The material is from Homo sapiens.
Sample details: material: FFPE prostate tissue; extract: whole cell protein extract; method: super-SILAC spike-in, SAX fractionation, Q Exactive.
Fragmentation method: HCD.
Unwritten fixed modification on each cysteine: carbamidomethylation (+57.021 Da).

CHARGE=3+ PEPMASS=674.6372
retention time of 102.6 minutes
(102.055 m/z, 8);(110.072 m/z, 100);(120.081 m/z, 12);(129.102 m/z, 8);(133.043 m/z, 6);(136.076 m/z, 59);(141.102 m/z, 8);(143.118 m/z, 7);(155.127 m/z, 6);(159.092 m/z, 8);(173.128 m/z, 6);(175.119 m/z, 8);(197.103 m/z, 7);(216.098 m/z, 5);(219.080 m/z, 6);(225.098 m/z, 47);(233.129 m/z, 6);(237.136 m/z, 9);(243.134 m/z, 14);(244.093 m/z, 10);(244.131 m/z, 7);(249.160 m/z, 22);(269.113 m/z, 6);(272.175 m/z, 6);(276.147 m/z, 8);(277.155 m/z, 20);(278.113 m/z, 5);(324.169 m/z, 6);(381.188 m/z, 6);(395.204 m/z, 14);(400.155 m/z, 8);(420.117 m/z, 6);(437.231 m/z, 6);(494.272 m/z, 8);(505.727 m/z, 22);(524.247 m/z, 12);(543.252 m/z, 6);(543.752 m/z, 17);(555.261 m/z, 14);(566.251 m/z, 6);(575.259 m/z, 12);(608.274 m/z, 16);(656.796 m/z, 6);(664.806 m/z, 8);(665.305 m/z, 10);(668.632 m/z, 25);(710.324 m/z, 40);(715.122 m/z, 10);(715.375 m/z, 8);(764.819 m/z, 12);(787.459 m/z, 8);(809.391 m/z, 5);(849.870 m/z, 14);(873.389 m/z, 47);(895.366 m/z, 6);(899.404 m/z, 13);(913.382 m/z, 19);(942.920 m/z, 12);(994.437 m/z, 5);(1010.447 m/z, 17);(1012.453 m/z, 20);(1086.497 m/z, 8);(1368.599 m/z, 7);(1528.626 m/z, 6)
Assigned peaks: E immonium at 102.055; H immonium at 110.072; C(cam) immonium at 133.043; Y immonium at 136.076; W immonium at 159.092; y1 at 175.119; a2 at 197.103; b2 at 225.098; internal VH at 237.136; internal SVG at 244.131; b3 at 324.169; b4 at 381.188; y3 at 395.204; internal CGSD at 420.117; b5 at 494.272; y7++ at 505.727; y4 at 524.247; y8++ at 555.261; b11-H2O++ at 566.251; b11++ at 575.259; b12++ at 656.796; prec-H2O+++ at 668.632; y5 at 710.324; y12++ at 764.819; y14++ at 849.870; y6 at 873.389; b9-H2O at 895.366; y15++ at 899.404; b9 at 913.382; y16++ at 942.920; b10-H2O at 994.437; y7 at 1010.447; b10 at 1012.453; y11 at 1368.599; y12 at 1528.626
Ranked matches:
#1 HSVGICGSDVHYWEYGR 99%
Molecular formula: C89H124N26O27S | Calculated mass: 2020.8850 Da | Source protein: Sorbitol dehydrogenase (SORD, Q00796) | Position in protein: 40-56